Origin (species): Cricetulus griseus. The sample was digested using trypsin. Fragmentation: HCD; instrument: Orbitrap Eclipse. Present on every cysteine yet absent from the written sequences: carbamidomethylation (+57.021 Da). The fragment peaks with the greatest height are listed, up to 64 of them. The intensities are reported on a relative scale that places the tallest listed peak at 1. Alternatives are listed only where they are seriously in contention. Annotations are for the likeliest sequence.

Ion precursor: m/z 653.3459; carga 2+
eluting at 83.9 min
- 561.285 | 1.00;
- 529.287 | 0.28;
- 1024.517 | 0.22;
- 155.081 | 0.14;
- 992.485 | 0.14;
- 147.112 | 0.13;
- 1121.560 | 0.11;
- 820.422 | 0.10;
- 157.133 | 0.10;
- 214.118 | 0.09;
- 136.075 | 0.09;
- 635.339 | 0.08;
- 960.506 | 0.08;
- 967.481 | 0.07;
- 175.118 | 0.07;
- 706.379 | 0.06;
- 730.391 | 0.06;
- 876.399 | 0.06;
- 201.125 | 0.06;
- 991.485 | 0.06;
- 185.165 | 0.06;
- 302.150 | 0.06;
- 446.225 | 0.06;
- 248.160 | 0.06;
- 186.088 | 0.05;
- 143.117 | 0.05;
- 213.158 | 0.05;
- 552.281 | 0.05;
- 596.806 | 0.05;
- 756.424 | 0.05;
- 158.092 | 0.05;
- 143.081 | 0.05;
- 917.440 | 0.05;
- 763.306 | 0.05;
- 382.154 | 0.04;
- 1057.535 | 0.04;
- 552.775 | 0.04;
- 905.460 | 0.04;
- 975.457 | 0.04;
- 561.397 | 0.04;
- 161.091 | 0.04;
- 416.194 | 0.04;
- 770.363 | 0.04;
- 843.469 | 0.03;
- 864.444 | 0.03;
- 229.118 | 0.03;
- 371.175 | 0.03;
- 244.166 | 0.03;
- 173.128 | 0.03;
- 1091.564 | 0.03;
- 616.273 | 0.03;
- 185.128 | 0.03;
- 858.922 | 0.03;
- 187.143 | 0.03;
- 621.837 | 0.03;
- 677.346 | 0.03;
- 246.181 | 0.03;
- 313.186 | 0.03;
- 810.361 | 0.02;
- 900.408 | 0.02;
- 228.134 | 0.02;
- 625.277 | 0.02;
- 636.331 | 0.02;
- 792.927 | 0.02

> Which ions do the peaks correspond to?
y1 147.112, internal-PG 155.081, a2 157.133, internal-NA-CO 158.092, b2 185.128, internal-IV-CO 185.165, internal-NA 186.088, internal-IV 213.158, y2 246.181, internal-PGF 302.150, internal-PGFN 416.194, y10-CH4SO^2 529.287, y10-H2O^2 552.281, y10-NH3^2 552.775, y10^2 561.285, y11^2 596.806, internal-PGFNAE 616.273, y5 635.339, y6 706.379, y7-CH4SO 756.424, y7 820.422, y9-CH4SO 960.506, y8 967.481, y9 1024.517, y10 1121.560

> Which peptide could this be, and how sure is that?
LAPGFNAEM(ox)IVK (99%)

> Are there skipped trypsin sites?
No site was missed.

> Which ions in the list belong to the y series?
y1, y2, y5, y6, y7, y8, y9, y10 and y11.